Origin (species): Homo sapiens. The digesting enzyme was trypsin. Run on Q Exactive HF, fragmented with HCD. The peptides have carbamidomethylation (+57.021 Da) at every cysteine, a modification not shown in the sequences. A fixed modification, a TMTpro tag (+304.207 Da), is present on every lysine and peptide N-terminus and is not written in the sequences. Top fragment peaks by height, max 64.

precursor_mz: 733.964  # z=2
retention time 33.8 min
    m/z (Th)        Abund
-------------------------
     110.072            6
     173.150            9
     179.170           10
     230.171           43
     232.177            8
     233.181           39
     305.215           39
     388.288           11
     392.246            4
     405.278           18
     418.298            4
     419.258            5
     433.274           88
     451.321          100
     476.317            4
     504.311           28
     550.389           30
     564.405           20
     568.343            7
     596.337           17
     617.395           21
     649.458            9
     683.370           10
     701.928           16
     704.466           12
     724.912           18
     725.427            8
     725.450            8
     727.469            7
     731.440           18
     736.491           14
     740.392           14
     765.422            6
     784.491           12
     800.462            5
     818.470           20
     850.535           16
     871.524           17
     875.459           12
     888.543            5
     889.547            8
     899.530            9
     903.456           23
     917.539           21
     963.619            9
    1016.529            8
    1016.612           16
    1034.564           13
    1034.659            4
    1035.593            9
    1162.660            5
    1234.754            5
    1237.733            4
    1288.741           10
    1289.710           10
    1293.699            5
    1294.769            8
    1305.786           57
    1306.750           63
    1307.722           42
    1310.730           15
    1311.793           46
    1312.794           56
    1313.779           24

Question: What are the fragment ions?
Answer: 451.321 = y1 +K; 550.389 = y2 +V; 649.458 = y3 +V; 736.491 = y4 +S; 850.535 = y5 +N; 963.619 = y6 +L; 1034.659 = y7 +A; 433.274 = b1 +Q; 504.311 = b2 +A; 617.395 = b3 +L; 731.440 = b4 +N; 818.470 = b5 +S; 917.539 = b6 +V; 1016.612 = b7 +V; 800.462 = b5-H2O; 899.530 = b6-H2O; 405.278 = a1; 476.317 = a2; 889.547 = a6; 725.450 = p-NH3++; 305.215 = tag ion

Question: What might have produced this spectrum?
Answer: QALNSVVK
Probability: 99%
Likely co-fragmented peptide: QYSGYLK/2 at m/z 733.93, with 564.405 = y2; 596.337 = b2; 683.370 = b3; 727.469 = y3; 740.392 = b4; 784.491 = y4; 871.524 = y5; 903.456 = b5